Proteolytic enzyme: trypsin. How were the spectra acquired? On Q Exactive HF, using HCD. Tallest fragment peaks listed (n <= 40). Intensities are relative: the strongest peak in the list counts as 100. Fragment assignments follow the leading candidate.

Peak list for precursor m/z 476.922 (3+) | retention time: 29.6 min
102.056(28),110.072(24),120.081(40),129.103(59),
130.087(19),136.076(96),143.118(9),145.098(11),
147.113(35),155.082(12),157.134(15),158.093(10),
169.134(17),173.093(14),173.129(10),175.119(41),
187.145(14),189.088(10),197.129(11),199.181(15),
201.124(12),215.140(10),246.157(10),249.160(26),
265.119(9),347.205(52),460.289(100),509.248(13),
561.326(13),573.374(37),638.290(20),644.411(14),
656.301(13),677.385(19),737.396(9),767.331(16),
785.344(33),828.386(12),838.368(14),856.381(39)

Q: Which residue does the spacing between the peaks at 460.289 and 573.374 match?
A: The match is leucine or isoleucine (L/I): gap 113.085, residue mass 113.084.

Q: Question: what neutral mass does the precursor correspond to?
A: It comes to 1427.744 Da, via (m/z − 1.00728) × 3.

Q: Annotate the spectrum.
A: y1 = 175.119 | y2 = 246.157 | y3 = 347.205 | y4 = 460.289 | y5 = 573.374 | y6 = 644.411 | b6 = 656.301 | b7 = 785.344 | b8 = 856.381 | y1-NH3 = 158.093 | b5-H2O = 509.248 | b6-H2O = 638.290 | b7-H2O = 767.331 | b8-H2O = 838.368 | a1 = 102.056 | a8 = 828.386 | TA-CO internal = 145.098 | TA-H2O internal = 155.082 | TA internal = 173.093 | LT-CO internal = 187.145 | LT-H2O internal = 197.129 | LT internal = 215.140

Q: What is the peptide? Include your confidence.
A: EGRPSEEAILTAR, very strong

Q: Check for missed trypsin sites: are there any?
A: Missed sites: 0.